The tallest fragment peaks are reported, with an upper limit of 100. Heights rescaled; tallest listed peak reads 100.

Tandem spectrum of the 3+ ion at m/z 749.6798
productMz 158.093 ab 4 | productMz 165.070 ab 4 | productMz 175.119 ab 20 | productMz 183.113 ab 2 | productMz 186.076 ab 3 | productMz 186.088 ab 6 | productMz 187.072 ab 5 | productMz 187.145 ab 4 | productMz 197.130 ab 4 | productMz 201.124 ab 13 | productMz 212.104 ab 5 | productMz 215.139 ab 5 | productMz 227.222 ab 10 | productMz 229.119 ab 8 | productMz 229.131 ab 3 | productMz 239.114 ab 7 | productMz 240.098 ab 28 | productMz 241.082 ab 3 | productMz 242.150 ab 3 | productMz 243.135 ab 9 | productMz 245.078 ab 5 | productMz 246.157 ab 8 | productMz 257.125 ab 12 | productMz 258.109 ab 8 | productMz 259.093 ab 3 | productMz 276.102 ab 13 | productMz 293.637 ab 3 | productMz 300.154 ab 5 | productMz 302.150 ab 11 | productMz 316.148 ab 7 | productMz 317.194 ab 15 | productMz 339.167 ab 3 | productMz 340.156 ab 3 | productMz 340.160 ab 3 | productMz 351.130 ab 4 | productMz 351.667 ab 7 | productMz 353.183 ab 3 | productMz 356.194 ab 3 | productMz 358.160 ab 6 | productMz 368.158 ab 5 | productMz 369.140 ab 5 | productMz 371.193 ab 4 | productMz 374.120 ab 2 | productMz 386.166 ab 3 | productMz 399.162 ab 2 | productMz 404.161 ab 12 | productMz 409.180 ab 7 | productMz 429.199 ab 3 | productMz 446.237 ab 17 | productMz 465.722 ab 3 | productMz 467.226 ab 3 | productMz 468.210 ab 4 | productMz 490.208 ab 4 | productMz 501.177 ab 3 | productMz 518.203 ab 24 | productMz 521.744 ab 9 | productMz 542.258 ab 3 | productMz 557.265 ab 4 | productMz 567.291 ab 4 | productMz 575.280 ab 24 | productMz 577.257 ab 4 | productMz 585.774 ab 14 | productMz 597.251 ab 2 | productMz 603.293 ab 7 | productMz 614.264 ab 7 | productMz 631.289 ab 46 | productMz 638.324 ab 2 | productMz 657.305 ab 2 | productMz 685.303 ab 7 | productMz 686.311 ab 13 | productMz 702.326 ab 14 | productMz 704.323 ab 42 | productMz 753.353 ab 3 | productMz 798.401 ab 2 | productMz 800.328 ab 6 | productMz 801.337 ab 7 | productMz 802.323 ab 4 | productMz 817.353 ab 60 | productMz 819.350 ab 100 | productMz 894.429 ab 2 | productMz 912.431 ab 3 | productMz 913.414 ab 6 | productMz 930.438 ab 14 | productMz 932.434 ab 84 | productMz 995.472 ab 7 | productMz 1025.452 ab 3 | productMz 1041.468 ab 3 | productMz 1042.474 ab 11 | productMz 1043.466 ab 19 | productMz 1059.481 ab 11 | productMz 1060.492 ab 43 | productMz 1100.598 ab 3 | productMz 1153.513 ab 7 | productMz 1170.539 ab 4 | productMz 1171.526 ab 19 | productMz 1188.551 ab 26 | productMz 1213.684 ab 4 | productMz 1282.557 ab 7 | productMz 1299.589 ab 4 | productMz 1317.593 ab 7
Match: M(ox)QQNIADLEQQLDEEEAAR
Chance of being right: 99%
Monoisotopic mass: 2246.0121 Da
Error: +2.4 ppm
Bond coverage: 17 of 18
Protein's organism: Danio rerio
Observed mass: 2246.018 Da
Residues the ladder does not order: M1-Q2
Assignments:
- 158.093: y1-NH3
- 175.119: y1
- 187.072: int(AD)
- 201.124: int(DL-CO)
- 212.104: b2-CH4SO
- 215.139: int(LE-CO)
- 229.119: int(DL)
- 229.131: y2-NH3
- 240.098: int(EQ-H2O)
- 241.082: int(EE-H2O)
- 242.150: int(QL)
- 243.135: int(LE)
- 245.078: int(DE)
- 246.157: y2
- 257.125: int(QQ)
- 258.109: int(EQ)
- 259.093: int(EE)
- 276.102: b2
- 300.154: int(IAD)
- 317.194: y3
- 340.160: b3-CH4SO
- 353.183: int(LEQ-H2O)
- 356.194: int(QNI)
- 358.160: int(DLE)
- 368.158: int(EQQ-H2O)
- 371.193: int(LEQ)
- 374.120: int(DEE)
- 386.166: int(EQQ)
- 404.161: b3
- 429.199: int(ADLE)
- 446.237: y4
- 490.208: a4
- 501.177: b4-NH3
- 518.203: b4
- 521.744: y9-H2O(2+)
- 557.265: y5-H2O
- 567.291: b5-CH4SO
- 575.280: y5
- 585.774: y10-H2O(2+)
- 603.293: a5
- 614.264: b5-NH3
- 631.289: b5
- 638.324: b6-CH4SO
- 685.303: b6-NH3
- 686.311: y6-H2O
- 702.326: b6
- 704.323: y6
- 753.353: b7-CH4SO
- 800.328: b7-NH3
- 801.337: y7-H2O
- 802.323: y7-NH3
- 817.353: b7
- 819.350: y7
- 912.431: b8-H2O
- 913.414: b8-NH3
- 930.438: b8
- 932.434: y8
- 1041.468: b9-H2O
- 1042.474: y9-H2O
- 1043.466: y9-NH3
- 1059.481: b9
- 1060.492: y9
- 1170.539: y10-H2O
- 1171.526: y10-NH3
- 1188.551: y10
- 1299.589: y11-H2O
- 1317.593: y11

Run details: The sample under study is from Danio rerio. The protease here was trypsin. Fragmented by HCD.